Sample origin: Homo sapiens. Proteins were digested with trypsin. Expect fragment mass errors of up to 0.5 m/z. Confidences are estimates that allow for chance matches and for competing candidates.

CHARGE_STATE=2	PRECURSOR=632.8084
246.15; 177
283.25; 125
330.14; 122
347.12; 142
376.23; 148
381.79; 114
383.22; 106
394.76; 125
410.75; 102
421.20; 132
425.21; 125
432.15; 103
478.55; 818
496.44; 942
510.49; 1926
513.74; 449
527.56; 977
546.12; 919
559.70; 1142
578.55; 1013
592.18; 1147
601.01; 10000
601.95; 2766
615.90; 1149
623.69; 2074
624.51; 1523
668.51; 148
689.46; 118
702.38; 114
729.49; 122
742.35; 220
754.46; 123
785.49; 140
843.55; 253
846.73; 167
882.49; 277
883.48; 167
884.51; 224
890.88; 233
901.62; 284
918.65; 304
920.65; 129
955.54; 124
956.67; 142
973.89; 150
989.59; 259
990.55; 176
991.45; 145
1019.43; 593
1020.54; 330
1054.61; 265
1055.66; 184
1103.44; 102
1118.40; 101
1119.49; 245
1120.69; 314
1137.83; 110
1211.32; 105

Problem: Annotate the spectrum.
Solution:
510.49 → b8++
559.70 → y9++ or b9++
623.69 → precursor-H2O++
882.49 → b7
883.48 → b7 13C
901.62 → y7-NH3
918.65 → y7
989.59 → y8
990.55 → y8 13C
1019.43 → b8
1020.54 → b8 13C

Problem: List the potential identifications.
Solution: M(+15.99)QASYREHVK
Certainty: almost certain

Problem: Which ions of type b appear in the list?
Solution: b7 and b8.

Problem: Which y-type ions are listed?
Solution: y7 and y8.

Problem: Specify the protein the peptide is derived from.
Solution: Ribosome-binding protein 1 (RRBP1, Q9P2E9), residues 762 to 771.